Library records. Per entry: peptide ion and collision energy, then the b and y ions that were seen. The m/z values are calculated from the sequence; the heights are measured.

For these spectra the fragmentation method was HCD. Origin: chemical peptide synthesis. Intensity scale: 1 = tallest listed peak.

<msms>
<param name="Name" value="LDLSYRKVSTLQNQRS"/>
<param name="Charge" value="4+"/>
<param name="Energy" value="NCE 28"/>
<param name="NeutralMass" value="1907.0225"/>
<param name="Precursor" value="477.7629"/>
<mz>106.0499 195.6084 229.1183 252.6299 262.1510 316.6592 342.2024 388.5522 390.2096 426.2468 429.2344 468.9330 488.2847 504.2525 516.7753 522.9498 531.8007 549.6335 560.6444 582.3246 598.9868 601.6672 632.3110 638.8666 658.8733 702.8959 740.4050 745.3951 783.9210 846.4428 933.4749 975.5622 1163.6418</mz>
<intensity>0.082 0.006 0.355 0.030 0.065 0.055 0.040 0.013 0.254 0.018 0.021 0.021 0.027 1.000 0.019 0.068 0.016 0.052 0.410 0.119 0.925 0.014 0.418 0.114 0.011 0.023 0.027 0.047 0.082 0.018 0.018 0.013 0.026</intensity>
<ion>"y1" "y3²⁺" "b2" "y4²⁺" "y2" "y5²⁺" "b3" "b10³⁺" "y3" "b11³⁺" "b4" "b12³⁺" "b8²⁺" "y4" "y9²⁺" "y13³⁺" "b9²⁺" "b14³⁺" "y14³⁺" "b10²⁺" "y15³⁺" "b15³⁺" "y5" "b11²⁺" "y11²⁺" "b12²⁺" "y12²⁺" "y6" "y13²⁺" "y7" "y8" "b8" "b10"</ion>
</msms>

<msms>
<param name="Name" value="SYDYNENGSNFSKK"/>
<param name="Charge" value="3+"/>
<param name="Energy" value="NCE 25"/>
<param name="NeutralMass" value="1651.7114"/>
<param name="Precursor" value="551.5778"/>
<mz>147.1128 251.1026 275.2078 362.2398 366.1296 384.2060 441.2274 505.7487 562.7702 623.3511 644.3018 701.8153 710.3832 767.4046 783.3470 881.4476 1010.4902 1124.5331</mz>
<intensity>0.025 0.131 0.004 0.012 0.049 0.004 0.005 0.013 0.088 0.004 0.168 1.000 0.005 0.029 0.061 0.040 0.018 0.014</intensity>
<ion>"y1" "b2" "y2" "y3" "b3" "y7²⁺" "y8²⁺" "y9²⁺" "y10²⁺" "y5" "y11²⁺" "y12²⁺" "y6" "y7" "y13²⁺" "y8" "y9" "y10"</ion>
</msms>

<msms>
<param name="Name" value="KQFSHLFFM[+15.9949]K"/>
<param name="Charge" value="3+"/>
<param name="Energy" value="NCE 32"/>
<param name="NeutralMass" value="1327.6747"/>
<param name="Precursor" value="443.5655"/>
<mz>147.1128 257.1608 294.1482 314.6637 371.2057 404.2292 419.7177 441.2166 444.7400 463.2336 491.2613 518.2742 536.7679 588.2850 591.7919 600.7972 628.3202 701.3691 741.4042 838.4280 925.4600 1035.5410</mz>
<intensity>0.879 0.099 0.831 0.464 0.166 0.172 0.253 0.773 0.182 0.152 0.205 0.117 0.179 1.000 0.200 0.062 0.987 0.349 0.148 0.063 0.096 0.049</intensity>
<ion>"y1" "b2" "y2" "b5²⁺" "b6²⁺" "b3" "y6²⁺" "y3" "b7²⁺" "y7²⁺" "b4" "b8²⁺" "y8²⁺" "y4" "b9²⁺" "y9²⁺" "b5" "y5" "b6" "y6" "y7" "b8"</ion>
</msms>

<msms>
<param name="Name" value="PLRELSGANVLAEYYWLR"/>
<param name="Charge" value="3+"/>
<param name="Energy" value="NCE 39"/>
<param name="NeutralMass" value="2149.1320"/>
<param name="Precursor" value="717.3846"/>
<mz>175.1190 211.1441 248.6475 288.2030 305.1896 348.7056 367.2452 377.2163 412.7349 469.7563 474.2823 496.2878 519.2905 575.8326 609.3719 637.3456 696.4039 753.4254 800.4090 824.4625 929.4516 938.5054 1000.4887 1037.5739 1113.5728 1150.6578 1212.6411 1326.6841 1350.7375</mz>
<intensity>0.292 0.021 0.013 0.087 0.011 0.030 0.066 0.052 0.063 0.420 0.166 0.071 0.141 0.007 0.075 0.243 0.074 0.204 0.424 0.483 0.383 1.000 0.800 0.182 0.363 0.029 0.025 0.010 0.016</intensity>
<ion>"y1" "b2" "b4²⁺" "y2" "b5²⁺" "b6²⁺" "b3" "b7²⁺" "b8²⁺" "b9²⁺" "y3" "b4" "b10²⁺" "b11²⁺" "b5" "y4" "b6" "b7" "y5" "b8" "y6" "b9" "y7" "b10" "y8" "b11" "y9" "y10" "b13"</ion>
</msms>

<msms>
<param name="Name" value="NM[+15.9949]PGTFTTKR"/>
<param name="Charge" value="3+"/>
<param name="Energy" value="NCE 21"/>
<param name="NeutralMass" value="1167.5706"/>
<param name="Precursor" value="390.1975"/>
<mz>175.1190 202.6344 253.1583 262.0856 303.2139 326.6925 377.2163 404.2616 405.7271 416.1598 454.2534 505.3093 517.2075 527.7711 652.3777 664.2759 753.4254 810.4468</mz>
<intensity>0.013 0.001 0.005 0.141 0.005 0.007 0.014 0.020 0.054 0.001 1.000 0.025 0.004 0.039 0.018 0.002 0.014 0.026</intensity>
<ion>"y1" "y3²⁺" "y4²⁺" "b2" "y2" "y5²⁺" "y6²⁺" "y3" "y7²⁺" "b4" "y8²⁺" "y4" "b5" "y9²⁺" "y5" "b6" "y6" "y7"</ion>
</msms>

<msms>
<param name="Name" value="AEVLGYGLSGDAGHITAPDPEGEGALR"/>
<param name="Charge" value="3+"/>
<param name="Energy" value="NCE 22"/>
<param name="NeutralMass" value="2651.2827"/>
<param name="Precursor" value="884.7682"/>
<mz>175.1190 201.0870 300.1554 413.2395 414.7141 416.2616 470.2609 520.7540 556.2725 602.3256 633.3243 663.3384 690.3457 720.8595 760.3786 771.3834 795.8972 803.4298 806.9019 828.4210 853.4106 855.4283 881.9214 890.4618 912.9418 925.4374 943.4479 981.9794 1010.4902 1040.5007 1092.0219 1111.5378 1120.5326 1177.0746 1212.5854 1226.6088 1325.6696</mz>
<intensity>0.043 0.360 0.817 0.267 0.041 0.026 0.177 0.232 0.043 0.032 0.247 0.032 0.079 0.030 0.027 0.086 0.068 0.104 0.088 0.345 0.073 0.025 0.248 0.063 0.038 0.481 0.024 0.159 0.937 0.245 0.336 0.087 1.000 0.307 0.116 0.088 0.029</intensity>
<ion>"y1" "b2" "b3" "b4" "y8²⁺" "y4" "b5" "y10²⁺" "y11²⁺" "y6" "b6" "y13²⁺" "b7" "b15²⁺" "y15²⁺" "b16²⁺" "y16²⁺" "b8" "b17²⁺" "y8" "y17²⁺" "b18²⁺" "y18²⁺" "b9" "b19²⁺" "y19²⁺" "y9" "y20²⁺" "y21²⁺" "y10" "y22²⁺" "y11" "y23²⁺" "y24²⁺" "y12" "y25²⁺" "y13"</ion>
</msms>

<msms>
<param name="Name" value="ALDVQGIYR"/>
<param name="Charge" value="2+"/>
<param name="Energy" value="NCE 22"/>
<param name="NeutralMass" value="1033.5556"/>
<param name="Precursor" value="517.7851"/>
<mz>175.1190 185.1284 300.1554 318.6768 338.1823 368.2110 399.2238 425.7245 451.2664 482.2665 508.2878 527.2824 584.3038 636.3464 697.3879 735.4148 850.4418 860.4512 963.5258</mz>
<intensity>0.045 0.446 0.449 0.031 0.144 0.027 0.207 0.071 0.040 0.112 0.533 0.117 0.028 0.608 0.039 0.241 1.000 0.014 0.010</intensity>
<ion>"y1" "b2" "b3" "y5²⁺" "y2" "y6²⁺" "b4" "y7²⁺" "y3" "y8²⁺" "y4" "b5" "b6" "y5" "b7" "y6" "y7" "b8" "y8"</ion>
</msms>

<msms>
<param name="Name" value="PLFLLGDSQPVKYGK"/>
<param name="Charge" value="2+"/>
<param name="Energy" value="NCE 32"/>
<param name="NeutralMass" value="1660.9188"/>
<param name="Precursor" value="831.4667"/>
<mz>147.1128 204.1343 211.1441 358.2125 367.1976 471.2966 495.2926 584.3807 596.3220 691.4138 726.3983 906.5043 971.5197 1021.5313 1078.5527 1191.6368 1304.7208 1451.7893</mz>
<intensity>0.350 0.172 0.843 1.000 0.364 0.539 0.347 0.153 0.153 0.523 0.123 0.234 0.183 0.125 0.739 0.468 0.197 0.212</intensity>
<ion>"y1" "y2" "b2" "b3" "y3" "b4" "y4" "b5" "y11²⁺" "y6" "y13²⁺" "y8" "b9" "y9" "y10" "y11" "y12" "y13"</ion>
</msms>

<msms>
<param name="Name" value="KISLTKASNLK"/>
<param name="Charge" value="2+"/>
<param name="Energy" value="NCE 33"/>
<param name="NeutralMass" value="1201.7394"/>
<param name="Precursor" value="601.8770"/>
<mz>147.1128 242.1863 260.1969 329.2183 437.7715 461.2718 472.2822 481.2875 528.8242 532.3090 537.8295 660.4039 761.4516 874.5356 943.5571 961.5677 1056.6411 1074.6517</mz>
<intensity>0.283 0.121 0.062 0.039 0.031 0.103 0.032 0.184 0.062 0.197 0.157 0.150 0.297 0.132 0.082 1.000 0.077 0.195</intensity>
<ion>"y1" "b2" "y2" "b3" "y8²⁺" "y4" "b9²⁺" "y9²⁺" "b10²⁺" "y5" "y10²⁺" "y6" "y7" "y8" "b9" "y9" "b10" "y10"</ion>
</msms>